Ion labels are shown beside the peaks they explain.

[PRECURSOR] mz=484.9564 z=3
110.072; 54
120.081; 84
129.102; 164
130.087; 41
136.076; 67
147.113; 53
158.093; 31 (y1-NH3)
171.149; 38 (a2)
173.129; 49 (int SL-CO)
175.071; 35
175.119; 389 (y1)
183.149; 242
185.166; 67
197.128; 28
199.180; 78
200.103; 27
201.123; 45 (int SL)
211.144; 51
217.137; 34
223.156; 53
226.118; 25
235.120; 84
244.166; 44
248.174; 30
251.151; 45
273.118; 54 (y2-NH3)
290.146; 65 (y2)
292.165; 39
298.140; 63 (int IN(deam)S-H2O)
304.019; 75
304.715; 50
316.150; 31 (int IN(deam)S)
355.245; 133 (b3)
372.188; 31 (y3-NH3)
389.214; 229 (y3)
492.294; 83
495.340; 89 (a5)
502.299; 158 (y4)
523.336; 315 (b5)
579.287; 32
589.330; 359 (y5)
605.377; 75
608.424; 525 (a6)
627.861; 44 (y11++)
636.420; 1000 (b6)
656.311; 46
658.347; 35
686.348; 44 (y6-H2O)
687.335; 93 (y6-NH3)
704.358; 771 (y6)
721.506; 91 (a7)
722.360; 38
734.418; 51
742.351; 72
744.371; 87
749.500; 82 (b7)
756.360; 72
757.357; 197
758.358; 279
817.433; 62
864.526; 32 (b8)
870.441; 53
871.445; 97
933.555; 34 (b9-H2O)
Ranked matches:
* VVRPALIN(deam)SLVDR (99%)
Mods: deamidation on N8; Monoisotopic mass: 1451.8460 Da; Error: +0.9 ppm; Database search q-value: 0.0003

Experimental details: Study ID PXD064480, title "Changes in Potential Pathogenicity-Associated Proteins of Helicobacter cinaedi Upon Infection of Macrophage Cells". Species sampled: Helicobacter cinaedi CCUG 18818 = ATCC BAA-847. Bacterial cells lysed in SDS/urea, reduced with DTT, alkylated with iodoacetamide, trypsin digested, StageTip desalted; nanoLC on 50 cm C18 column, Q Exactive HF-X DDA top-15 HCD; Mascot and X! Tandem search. Experimental condition: strain: ATCC BAA-847. The sample was digested using trypsin.